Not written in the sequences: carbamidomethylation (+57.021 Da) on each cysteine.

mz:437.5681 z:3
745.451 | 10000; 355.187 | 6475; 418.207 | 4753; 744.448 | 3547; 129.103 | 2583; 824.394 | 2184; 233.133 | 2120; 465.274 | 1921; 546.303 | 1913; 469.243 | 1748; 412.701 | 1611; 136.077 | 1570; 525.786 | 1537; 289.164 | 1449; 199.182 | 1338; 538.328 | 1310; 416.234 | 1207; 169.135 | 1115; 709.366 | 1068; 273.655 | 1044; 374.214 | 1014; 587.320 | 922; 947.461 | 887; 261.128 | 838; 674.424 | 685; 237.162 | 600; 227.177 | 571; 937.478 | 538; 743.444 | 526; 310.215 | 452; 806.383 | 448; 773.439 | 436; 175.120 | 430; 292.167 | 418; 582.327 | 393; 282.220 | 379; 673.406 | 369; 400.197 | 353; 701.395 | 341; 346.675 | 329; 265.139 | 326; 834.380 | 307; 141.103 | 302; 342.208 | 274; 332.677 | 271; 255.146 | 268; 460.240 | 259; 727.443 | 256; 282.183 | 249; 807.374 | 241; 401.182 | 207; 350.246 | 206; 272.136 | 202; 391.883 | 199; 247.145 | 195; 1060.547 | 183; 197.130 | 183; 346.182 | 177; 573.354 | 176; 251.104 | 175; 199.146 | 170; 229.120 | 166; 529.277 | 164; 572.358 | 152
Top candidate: M[Oxidation]LLIDYKENR
ID confidence: 0.99
Mods: oxidation on M1; Elemental formula: C57H95N15O18S; Monoisotopic mass: 1309.6700 Da; Precursor error: +9.5 ppm; Intensity explained: 59%; Backbone bonds with an ion: 9 of 9; Protein: Plexin-A4 (PLXNA4, Q9HCM2); Protein positions: 117-126; Taxon: Homo sapiens; Observed mass: 1309.682 Da
Identified fragments:
immonium Y: 136.077
y1+: 175.120
b2-CH4SO+: 197.130
int LL-CO: 199.182
int LL: 227.177
int ID: 229.120
a2+: 233.133
b2+: 261.128
y4-NH3++: 265.139
y2-NH3+: 272.136
y4++: 273.655
y2+: 289.164
int YK: 292.167
b3-CH4SO+: 310.215
y5-H2O++: 346.182
y5-NH3++: 346.675
y5++: 355.187
b3+: 374.214
y3-H2O+: 400.197
y3-NH3+: 401.182
y6++: 412.701
precursor-CH4SO+++: 416.234
y3+: 418.207
y7-H2O++: 460.240
y7++: 469.243
y8++: 525.786
y4-NH3+: 529.277
b5-CH4SO+: 538.328
y4+: 546.303
y9++: 582.327
b6-CH4SO+: 701.395
y5+: 709.366
y6-H2O+: 806.383
y6-NH3+: 807.374
y6+: 824.394
y7+: 937.478

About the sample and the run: Organism(s): Homo sapiens. The protease used was trypsin. Fragmentation | HCD.